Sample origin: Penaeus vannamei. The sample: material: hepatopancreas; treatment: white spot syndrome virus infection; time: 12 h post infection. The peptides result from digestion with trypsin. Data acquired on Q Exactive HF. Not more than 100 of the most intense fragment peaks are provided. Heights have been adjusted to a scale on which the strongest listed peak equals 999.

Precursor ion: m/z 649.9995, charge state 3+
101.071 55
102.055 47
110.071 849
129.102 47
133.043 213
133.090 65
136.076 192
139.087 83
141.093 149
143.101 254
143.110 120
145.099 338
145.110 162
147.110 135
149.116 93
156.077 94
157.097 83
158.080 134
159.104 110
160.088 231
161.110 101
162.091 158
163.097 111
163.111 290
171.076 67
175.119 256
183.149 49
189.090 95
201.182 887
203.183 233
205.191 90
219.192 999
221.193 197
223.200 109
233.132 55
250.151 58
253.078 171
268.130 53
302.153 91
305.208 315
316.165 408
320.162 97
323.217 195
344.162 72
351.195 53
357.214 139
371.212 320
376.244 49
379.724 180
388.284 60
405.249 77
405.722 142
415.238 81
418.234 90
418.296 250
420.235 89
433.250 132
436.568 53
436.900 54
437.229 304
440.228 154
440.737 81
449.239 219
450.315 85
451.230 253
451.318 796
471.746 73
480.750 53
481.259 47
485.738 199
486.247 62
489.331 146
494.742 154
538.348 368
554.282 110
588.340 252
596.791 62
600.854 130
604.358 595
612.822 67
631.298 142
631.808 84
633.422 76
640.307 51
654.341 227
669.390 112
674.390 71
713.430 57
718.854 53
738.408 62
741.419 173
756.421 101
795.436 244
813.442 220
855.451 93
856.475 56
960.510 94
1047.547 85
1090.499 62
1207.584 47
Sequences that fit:
  (itraq8)-LADHC(cam)SFGSMSK(itraq8)	firm
Formula: C69[13C]14H134N22[15N]2O25S2; Precursor error: -1.9 ppm; Cleavages seen: 11 of 11; Order not shown by the fragments: none
Ion assignments: 110.071 immonium H, 133.043 immonium C(cam), 371.212 b4++, 418.296 b1+, 451.230 b5++, 451.318 y1+, 471.746 y6-H2O++, 485.738 b6-H2O++, 489.331 b2+, 494.742 b6++, 538.348 y2+, 596.791 b8++, 604.358 b3+, 631.298 b9-H2O++, 640.307 b9++, 669.390 y3+, 738.408 y4-H2O+, 741.419 b4+, 756.421 y4+, 795.436 y5-H2O+, 813.442 y5+, 960.510 y6+, 1047.547 y7+, 1207.584 y8+